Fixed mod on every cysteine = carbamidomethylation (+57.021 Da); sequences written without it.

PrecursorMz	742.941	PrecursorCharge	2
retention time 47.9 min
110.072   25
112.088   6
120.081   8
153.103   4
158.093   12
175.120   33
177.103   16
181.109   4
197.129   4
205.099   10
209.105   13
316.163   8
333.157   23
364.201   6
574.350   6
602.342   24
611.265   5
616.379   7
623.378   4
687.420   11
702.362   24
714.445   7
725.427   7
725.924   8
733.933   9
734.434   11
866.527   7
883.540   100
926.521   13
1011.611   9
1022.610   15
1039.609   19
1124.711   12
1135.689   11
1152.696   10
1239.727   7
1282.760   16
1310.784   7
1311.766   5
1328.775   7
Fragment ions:
m/z 175.120: y1 +R
m/z 616.379: y6
m/z 687.420: y7 +A
m/z 883.540: y9 +PV
m/z 205.099: b2 +GF
m/z 333.157: b3 +Q
m/z 602.342: b5 +LR
m/z 926.521: b9
m/z 1039.609: b10 +L
m/z 1152.696: b11 +L
m/z 1239.727: b12 +S
m/z 158.093: y1-NH3
m/z 316.163: y3-NH3
m/z 1022.610: y10-NH3
m/z 177.103: a2
m/z 574.350: a5
m/z 1011.611: a10
m/z 733.933: precursor-H2O^2+
m/z 734.434: precursor-NH3^2+
m/z 197.129: internal PV
m/z 112.088: imm R-NH3
m/z 120.081: imm F
Matches: {"GFQLRPVAGLLSAR": "firm"}
Modifications: none
Molecular formula: C67H113N21O17
Calculated mass: 1483.8623 Da
Intensity explained: 68%
Bonds covered: 10 of 13
Protein match: Tyrosine 3-monooxygenase (TH, P07101)
Protein positions: 315-328
Taxon: Homo sapiens
Neutral mass: 1483.867 Da
Stretches of unproven order: G1-F2, L4-R5, P6-V7

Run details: Species: Homo sapiens. Fragmentation was carried out by HCD.